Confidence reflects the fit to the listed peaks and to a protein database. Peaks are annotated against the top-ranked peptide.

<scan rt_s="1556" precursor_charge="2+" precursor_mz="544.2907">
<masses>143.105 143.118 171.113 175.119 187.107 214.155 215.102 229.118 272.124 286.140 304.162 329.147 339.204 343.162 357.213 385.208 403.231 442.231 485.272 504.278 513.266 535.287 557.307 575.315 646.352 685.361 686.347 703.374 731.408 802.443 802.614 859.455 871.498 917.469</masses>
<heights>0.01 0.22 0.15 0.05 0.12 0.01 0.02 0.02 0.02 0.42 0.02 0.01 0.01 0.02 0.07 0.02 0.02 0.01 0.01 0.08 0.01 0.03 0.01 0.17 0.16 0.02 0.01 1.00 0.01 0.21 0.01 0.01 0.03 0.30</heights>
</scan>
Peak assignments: 175.12 is y1 +R; 304.16 is y2 +E; 403.23 is y3 +V; 504.28 is y4 +T; 575.32 is y5 +A; 646.35 is y6 +A; 703.37 is y7 +G; 802.44 is y8 +V; 917.47 is y9 +D; 171.11 is b2 +GL; 286.14 is b3 +D; 385.21 is b4 +V; 442.23 is b5 +G; 513.27 is b6 +A; 557.31 is y5-H2O; 686.35 is y7-NH3; 143.12 is a2; 357.21 is a4; 485.27 is a6; 535.29 is precursor-H2O 2+; 187.11 is int DV-CO; 215.10 is int DV; 229.12 is int LD; 272.12 is int DVG; 343.16 is int DVGA
Best match: GLDVGAATVER, secure, 99%
Precursor error: -0.1 ppm
Matched intensity: 96%
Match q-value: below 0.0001
Source protein: Phosphoglycerate kinase (pgk, A0A0D8FUS2)
Species: Ferrimicrobium acidiphilum
Neutral mass: 1086.567 Da

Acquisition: The biological material was derived from Ferrimicrobium acidiphilum DSM 19497. The sample: strain: DSM 19497; material: cells. Proteolysis: trypsin. The mass spectrometer used was Orbitrap Fusion, with HCD as the fragmentation method.